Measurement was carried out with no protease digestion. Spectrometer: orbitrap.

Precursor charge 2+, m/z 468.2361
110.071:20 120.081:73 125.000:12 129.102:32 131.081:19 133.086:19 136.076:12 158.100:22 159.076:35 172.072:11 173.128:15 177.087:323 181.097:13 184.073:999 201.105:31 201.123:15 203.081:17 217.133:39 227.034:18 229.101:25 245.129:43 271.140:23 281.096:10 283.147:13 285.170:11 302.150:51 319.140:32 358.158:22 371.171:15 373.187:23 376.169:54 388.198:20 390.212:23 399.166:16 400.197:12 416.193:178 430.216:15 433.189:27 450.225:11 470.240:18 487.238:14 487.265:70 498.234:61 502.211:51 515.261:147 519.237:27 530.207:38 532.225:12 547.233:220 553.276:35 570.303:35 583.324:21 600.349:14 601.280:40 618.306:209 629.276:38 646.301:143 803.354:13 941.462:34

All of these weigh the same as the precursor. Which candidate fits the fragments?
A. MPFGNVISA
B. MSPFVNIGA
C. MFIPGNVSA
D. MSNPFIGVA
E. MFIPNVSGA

Which one? A, MPFGNVISA. Per candidate, the matched b and y ions number 6 for A, 0 for B, 1 for C, 0 for D and 0 for E.

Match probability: 0.99
Fragment assignments:
177.087,y2
229.101,b2
376.169,b3
433.189,b4
547.233,b5
646.301,b6
159.076,y2-H2O
358.158,b3-H2O
530.207,b5-NH3
629.276,b6-NH3
201.105,a2
519.237,a5
618.306,a6
271.140,internal GNV
302.150,internal PFG
319.140,internal FGN
416.193,internal PFGN
515.261,internal PFGNV
120.081,imm. F